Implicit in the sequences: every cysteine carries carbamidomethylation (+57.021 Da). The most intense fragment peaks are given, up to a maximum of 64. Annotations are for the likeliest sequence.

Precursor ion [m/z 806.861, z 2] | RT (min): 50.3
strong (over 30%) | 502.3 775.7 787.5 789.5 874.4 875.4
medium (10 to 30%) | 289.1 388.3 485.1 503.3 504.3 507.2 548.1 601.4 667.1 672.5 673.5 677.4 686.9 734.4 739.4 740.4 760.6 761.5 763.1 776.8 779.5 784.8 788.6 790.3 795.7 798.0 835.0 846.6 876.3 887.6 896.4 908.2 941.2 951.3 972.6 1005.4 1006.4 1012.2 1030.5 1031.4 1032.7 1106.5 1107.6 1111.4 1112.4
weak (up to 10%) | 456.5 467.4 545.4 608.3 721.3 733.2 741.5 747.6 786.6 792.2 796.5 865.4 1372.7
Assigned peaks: y2 +NR = 289.1, y3 +V = 388.3, y4 +N = 502.3, y5 +V = 601.4, y6 +A = 672.5, y7 +D = 787.5, y8 +S = 874.4, y9 +M = 1005.4, y10 +T = 1106.5, b4 = 507.2, b5 +T = 608.3, b8 +MSD = 941.2, b10 +AV = 1111.4, b6-H2O = 721.3, p-H2O 2+ = 798.0, y4 iso1 = 503.3, y10 iso1 = 1107.6, b10 iso1 = 1112.4
ID: FDDETMSDAVNVNR [99%]
PTMs: none
Monoisotopic mass: 1611.6835 Da
Observed mass: 1611.707 Da
Order not shown by the fragments: F1-E4, N13-R14

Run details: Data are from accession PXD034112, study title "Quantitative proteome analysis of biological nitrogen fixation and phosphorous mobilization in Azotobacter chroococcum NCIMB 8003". Conditions of this sample: organism: Azotobacter chroococcum; strain: NCIMB 8003; material: cells. Enzymatic digestion was performed using trypsin. Setup: Orbitrap Fusion, CID. The fragment scans are low resolution (about ±0.5 m/z).